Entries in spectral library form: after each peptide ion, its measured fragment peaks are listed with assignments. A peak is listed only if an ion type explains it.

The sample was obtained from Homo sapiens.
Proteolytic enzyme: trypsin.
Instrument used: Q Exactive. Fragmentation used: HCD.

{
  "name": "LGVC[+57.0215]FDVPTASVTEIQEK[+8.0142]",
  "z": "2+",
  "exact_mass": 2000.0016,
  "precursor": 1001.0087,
  "peak_list": [[120.08,135,"F immonium"],[133.04,281,"C(cam) immonium"],[171.11,61,"b2"],[260.10,56,"internal VC[+57.0215]"],[270.15,52,"internal PTA"],[270.18,74,"b3"],[280.11,120,"internal C[+57.0215]F-CO"],[308.11,159,"internal C[+57.0215]F"],[317.13,126,"internal GVC[+57.0215]"],[394.21,50,"y3-H2O"],[402.22,53,"a4"],[412.23,112,"y3"],[423.13,601,"internal C[+57.0215]FD"],[430.21,59,"b4"],[522.20,132,"internal VC[+57.0215]FD"],[525.31,183,"y4"],[654.34,51,"y5"],[692.31,177,"b6"],[755.40,232,"y6"],[791.37,60,"b7"],[941.49,123,"y8"],[1012.52,52,"y9"],[1210.63,999,"y11"],[1571.80,63,"y14"]]
}
Assignment confidence: 0.99

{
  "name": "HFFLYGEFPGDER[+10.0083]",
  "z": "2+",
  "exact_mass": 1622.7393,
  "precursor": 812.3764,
  "peak_list": [[102.06,36,"E immonium"],[110.07,999,"H immonium"],[120.08,182,"F immonium"],[136.08,67,"Y immonium"],[185.13,260,"y1"],[257.14,772,"a2"],[267.15,70,"internal FF-CO"],[270.11,36,"internal PGD"],[285.13,908,"b2"],[295.14,87,"internal FF"],[314.17,801,"y2"],[399.15,31,"internal PGDE"],[408.23,31,"internal FFL"],[414.19,522,"b3-H2O"],[432.20,244,"b3"],[517.29,45,"a4"],[545.29,103,"b4"],[583.27,127,"y5"],[708.34,48,"b5"],[730.34,168,"y6"],[803.37,31,"precursor-H2O^2"],[803.87,33,"precursor-H2O^2 13C"],[859.37,31,"y7"],[916.40,238,"y8"],[1079.46,256,"y9"],[1192.55,202,"y10"],[1339.62,381,"y11"],[1486.68,105,"y12"]]
}
Assignment confidence: 0.99

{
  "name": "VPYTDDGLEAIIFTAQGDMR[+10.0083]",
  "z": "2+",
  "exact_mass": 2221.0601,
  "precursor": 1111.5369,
  "peak_list": [[136.08,292,"Y immonium"],[169.13,368,"a2"],[185.13,115,"y1"],[197.13,480,"b2"],[233.13,290,"internal PY-CO"],[261.12,296,"internal PY"],[316.17,999,"y2"],[344.16,106,"internal PYT-H2O"],[360.19,121,"b3"],[362.17,323,"internal PYT"],[461.24,119,"b4"],[477.19,360,"internal PYTD"],[576.27,109,"b5"],[592.22,506,"internal PYTDD"],[616.27,135,"y5"],[687.30,137,"y6"],[691.29,114,"b6"],[788.36,421,"y7"],[935.42,679,"y8"],[1048.50,851,"y9"],[1061.46,139,"b10"],[1062.48,170,"b10 13C"],[1161.59,447,"y10"],[1232.62,587,"y11"],[1361.67,546,"y12"]]
}
Assignment confidence: 0.99

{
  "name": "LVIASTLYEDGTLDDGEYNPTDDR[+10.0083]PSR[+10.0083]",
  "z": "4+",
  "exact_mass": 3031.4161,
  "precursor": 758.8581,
  "peak_list": [[102.06,153,"E immonium"],[136.08,999,"Y immonium"],[185.13,219,"y1"],[185.16,940,"a2"],[187.14,149,"internal TL-CO"],[213.16,735,"b2"],[215.14,68,"internal TL"],[265.12,63,"internal YE-CO"],[284.16,131,"internal STL-H2O"],[293.11,133,"internal YE"],[302.17,62,"internal STL"],[326.24,210,"b3"],[397.28,124,"b4"],[482.24,99,"y8^2"],[535.32,114,"y4"],[567.35,110,"b6-H2O"],[620.79,133,"y10^2"],[650.34,136,"y5"],[713.82,523,"y12^2"],[771.33,221,"y13^2"],[828.85,362,"y14^2"],[885.39,148,"y15^2"],[964.43,141,"y17^2"],[1012.92,68,"y18-H2O^2"],[1077.46,115,"y19-H2O^2"],[1158.97,112,"y20-H2O^2"]]
}
Assignment confidence: 0.99

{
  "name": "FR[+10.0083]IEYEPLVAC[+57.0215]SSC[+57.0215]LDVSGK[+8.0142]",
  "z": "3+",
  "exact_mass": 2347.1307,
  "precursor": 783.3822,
  "peak_list": [[102.06,173,"E immonium"],[120.08,586,"F immonium"],[133.04,926,"C(cam) immonium"],[136.08,263,"Y immonium"],[137.12,245,"y1-H2O"],[155.13,291,"y1"],[183.15,349,"internal PL-CO"],[201.12,223,"internal LD-CO"],[211.14,338,"internal PL"],[212.15,500,"y2"],[227.10,150,"internal EP"],[229.12,108,"internal LD"],[232.07,120,"internal AC[+57.0215]"],[248.07,127,"internal C[+57.0215]S"],[270.14,121,"b4-NH3^2"],[299.18,599,"y3"],[361.15,291,"internal SC[+57.0215]L"],[389.15,121,"internal C[+57.0215]LD"],[398.25,291,"y4"],[473.24,402,"b7^2"],[513.28,264,"y5"],[556.31,311,"b4"],[626.36,147,"y6"],[719.38,227,"b5"],[786.39,165,"y7"],[820.42,154,"a6"],[848.42,999,"b6"],[873.42,270,"y8"],[960.45,419,"y9"],[1030.56,336,"a8"],[1031.56,367,"a8 13C"],[1058.55,959,"b8"],[1120.48,306,"y10"],[1129.63,186,"a9"],[1157.62,219,"b9"],[1191.52,367,"y11"],[1228.66,166,"b10"]]
}
Assignment confidence: 0.99